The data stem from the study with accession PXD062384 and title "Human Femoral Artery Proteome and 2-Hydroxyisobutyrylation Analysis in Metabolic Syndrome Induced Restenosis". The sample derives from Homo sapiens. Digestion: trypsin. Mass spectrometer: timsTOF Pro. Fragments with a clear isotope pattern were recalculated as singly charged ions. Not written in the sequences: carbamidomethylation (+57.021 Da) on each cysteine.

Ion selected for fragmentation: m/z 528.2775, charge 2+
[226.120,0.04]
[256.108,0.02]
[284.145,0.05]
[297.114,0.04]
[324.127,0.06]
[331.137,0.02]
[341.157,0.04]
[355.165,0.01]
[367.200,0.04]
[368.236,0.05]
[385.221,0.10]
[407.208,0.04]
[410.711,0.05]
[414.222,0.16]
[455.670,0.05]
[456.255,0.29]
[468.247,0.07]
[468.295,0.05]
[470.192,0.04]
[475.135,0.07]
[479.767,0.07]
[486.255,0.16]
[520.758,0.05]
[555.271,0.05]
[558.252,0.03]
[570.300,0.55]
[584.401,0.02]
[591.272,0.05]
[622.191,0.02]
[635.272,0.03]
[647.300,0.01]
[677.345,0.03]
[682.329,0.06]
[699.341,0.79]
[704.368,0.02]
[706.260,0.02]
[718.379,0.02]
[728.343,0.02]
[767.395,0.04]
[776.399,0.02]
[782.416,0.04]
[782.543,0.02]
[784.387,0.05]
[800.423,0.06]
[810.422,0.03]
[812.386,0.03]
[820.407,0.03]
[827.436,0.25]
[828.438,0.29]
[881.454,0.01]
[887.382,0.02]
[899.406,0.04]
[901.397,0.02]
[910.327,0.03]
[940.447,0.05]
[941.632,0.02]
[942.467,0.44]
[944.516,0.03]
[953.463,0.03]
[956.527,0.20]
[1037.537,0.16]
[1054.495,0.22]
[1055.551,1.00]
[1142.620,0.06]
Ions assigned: 1055.551 is precursor | 699.341 is y6 | 570.300 is y5 | 942.467 is y8 | 456.255 is y4 | 827.436 is y7 | 414.222 is y7²⁺ | 486.255 is b4 | 385.221 is y3 | 468.247 is b4-H2O | 767.395 is b7-NH3
Best match: LDKENAID[-18.0106]R (fair, 70%) / LDKENALD[-18.0106]R (speculative, 15%) / something unlisted (speculative, 15%)
Precursor neutral mass: 1054.540 Da